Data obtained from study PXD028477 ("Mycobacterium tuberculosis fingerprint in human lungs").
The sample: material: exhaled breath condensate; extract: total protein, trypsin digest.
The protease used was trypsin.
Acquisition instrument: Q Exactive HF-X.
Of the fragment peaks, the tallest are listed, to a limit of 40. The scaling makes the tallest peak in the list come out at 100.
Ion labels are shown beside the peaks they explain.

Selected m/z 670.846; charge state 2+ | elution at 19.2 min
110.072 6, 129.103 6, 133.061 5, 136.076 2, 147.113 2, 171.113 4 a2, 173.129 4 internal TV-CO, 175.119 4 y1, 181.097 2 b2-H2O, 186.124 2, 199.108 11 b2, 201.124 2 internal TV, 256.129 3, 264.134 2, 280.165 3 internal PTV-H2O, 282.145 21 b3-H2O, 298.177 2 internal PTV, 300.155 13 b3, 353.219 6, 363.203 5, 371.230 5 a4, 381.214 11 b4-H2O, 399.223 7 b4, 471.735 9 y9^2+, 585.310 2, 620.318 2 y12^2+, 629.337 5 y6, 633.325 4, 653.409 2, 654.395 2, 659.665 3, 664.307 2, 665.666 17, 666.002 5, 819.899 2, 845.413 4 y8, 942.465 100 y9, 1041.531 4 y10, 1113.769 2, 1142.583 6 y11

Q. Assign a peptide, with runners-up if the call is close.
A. {"TPTVPSETQPAGR": 0.99}

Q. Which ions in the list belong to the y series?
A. y1, y6, y8, y9, y10, y11 and y12.